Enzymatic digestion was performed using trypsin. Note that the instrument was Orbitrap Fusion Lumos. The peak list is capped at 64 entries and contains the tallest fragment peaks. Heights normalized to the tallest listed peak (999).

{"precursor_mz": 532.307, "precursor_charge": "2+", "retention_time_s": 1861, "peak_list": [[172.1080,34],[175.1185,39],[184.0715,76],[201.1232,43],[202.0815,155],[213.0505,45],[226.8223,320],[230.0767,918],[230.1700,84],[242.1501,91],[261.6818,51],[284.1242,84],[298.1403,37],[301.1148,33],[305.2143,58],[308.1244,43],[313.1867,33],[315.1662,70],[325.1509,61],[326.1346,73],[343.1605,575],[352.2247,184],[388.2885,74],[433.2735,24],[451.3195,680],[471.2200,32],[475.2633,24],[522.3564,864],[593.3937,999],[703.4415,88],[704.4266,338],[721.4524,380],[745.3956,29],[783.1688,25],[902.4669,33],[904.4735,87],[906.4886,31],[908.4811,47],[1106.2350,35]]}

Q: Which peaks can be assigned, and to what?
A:
m/z 202.0815: a(2)+
m/z 213.0505: b(2)-NH3+
m/z 230.0767: b(2)+
m/z 242.1501: int(IQ)
m/z 305.2143: whole tag
m/z 313.1867: int(IQA)
m/z 315.1662: a(3)+
m/z 325.1509: b(3)-H2O+
m/z 326.1346: b(3)-NH3+
m/z 343.1605: b(3)+
m/z 451.3195: y(1)+
m/z 471.2200: b(4)+
m/z 522.3564: y(2)+
m/z 593.3937: y(3)+
m/z 703.4415: y(4)-H2O+
m/z 704.4266: y(4)-NH3+
m/z 721.4524: y(4)+

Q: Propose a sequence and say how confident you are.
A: NDIQAAK[TMTpro] - secure, 98%

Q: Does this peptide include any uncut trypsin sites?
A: No site was missed.

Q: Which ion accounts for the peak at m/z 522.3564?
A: Assignment for m/z 522.3564: y(2)+, i.e. the last 2 residues (AK), charge 1+.

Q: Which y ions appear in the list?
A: y1, y2, y3 and y4.

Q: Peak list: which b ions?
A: b2, b3 and b4.